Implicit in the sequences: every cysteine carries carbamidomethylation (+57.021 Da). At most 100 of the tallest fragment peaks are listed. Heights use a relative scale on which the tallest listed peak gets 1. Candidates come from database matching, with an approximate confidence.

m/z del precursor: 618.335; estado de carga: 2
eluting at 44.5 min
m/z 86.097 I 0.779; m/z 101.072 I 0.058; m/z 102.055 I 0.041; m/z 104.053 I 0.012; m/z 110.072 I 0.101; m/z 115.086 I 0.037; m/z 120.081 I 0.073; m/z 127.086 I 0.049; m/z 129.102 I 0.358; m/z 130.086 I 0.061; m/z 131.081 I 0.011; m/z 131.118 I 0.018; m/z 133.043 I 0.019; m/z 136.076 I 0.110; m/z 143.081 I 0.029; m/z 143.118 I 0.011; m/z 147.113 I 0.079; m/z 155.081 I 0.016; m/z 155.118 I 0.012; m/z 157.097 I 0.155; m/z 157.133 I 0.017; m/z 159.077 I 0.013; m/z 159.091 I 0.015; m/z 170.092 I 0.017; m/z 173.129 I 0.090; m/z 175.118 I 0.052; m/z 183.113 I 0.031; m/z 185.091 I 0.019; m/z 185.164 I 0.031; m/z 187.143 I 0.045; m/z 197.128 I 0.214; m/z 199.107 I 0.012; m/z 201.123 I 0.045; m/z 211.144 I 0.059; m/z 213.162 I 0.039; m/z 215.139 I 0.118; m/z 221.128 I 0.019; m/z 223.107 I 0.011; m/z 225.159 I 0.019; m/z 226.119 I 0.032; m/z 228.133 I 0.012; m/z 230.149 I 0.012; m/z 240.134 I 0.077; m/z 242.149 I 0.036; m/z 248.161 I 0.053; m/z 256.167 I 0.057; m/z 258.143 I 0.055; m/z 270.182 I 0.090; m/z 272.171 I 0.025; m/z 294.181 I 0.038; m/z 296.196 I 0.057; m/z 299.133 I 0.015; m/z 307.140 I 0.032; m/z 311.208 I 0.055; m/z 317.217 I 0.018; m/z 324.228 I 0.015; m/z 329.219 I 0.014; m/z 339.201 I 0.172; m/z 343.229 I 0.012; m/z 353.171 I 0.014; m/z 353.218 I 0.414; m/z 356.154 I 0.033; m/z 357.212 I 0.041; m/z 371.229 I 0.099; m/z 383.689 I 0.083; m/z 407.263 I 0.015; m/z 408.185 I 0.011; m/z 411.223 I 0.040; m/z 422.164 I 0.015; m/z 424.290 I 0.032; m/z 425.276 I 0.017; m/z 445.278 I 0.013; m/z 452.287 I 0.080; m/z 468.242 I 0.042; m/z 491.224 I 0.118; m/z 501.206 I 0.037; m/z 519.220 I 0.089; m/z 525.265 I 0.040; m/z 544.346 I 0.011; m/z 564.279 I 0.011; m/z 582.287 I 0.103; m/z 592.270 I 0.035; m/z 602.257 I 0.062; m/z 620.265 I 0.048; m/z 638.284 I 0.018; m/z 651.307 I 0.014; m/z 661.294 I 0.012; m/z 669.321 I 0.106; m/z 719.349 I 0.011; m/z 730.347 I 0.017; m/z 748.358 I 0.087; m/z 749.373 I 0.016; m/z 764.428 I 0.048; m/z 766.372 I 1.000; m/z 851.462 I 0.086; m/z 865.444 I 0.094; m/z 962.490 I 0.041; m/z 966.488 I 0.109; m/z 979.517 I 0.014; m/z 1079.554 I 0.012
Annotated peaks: y1 at 147.113 | y2 at 248.161 | y3 at 411.223 | y4 at 468.242 | y5 at 525.265 | y6 at 582.287 | y7 at 669.321 | y8 at 766.372 | y8++ at 383.689 | y9 at 865.444 | y10 at 966.488 | b2 at 157.097 | b3 at 270.182 | b4 at 371.229 | y1-NH3 at 130.086 | y2-H2O at 230.149 | y6-H2O at 564.279 | y7-H2O at 651.307 | y8-H2O at 748.358 | b4-H2O at 353.218 | b5-H2O at 452.287 | a2 at 129.102 | internal-TV-CO at 173.129 | internal-TV-H2O at 183.113 | internal-PS at 185.091 | internal-VI-CO at 185.164 | internal-IT-CO at 187.143 | internal-VP at 197.128 | internal-TV at 201.123 | internal-VI at 213.162 | internal-IT at 215.139 | internal-PSGG at 299.133 | internal-PSGGG at 356.154 | internal-PSGGGY at 519.220 | L/I immonium at 86.097 | Y immonium at 136.076
Sequences that fit:
1) GVITVPSGGGYTK (prob. 99%)
Bonds covered: 11 of 12
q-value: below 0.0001
Source protein: Glucosylceramidase (DPMN_085471, A0A9D4BLY6)
Location: 382-394
Protein's organism: Dreissena polymorpha
Precursor neutral mass: 1234.655 Da
Order not shown by the fragments: G1-V2

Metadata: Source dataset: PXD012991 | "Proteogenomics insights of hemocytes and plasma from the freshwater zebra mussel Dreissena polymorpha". The sample material stems from Dreissena polymorpha. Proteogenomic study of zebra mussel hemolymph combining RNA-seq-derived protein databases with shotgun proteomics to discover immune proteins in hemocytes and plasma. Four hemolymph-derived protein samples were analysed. Digested with trypsin. Spectra were acquired on Q Exactive.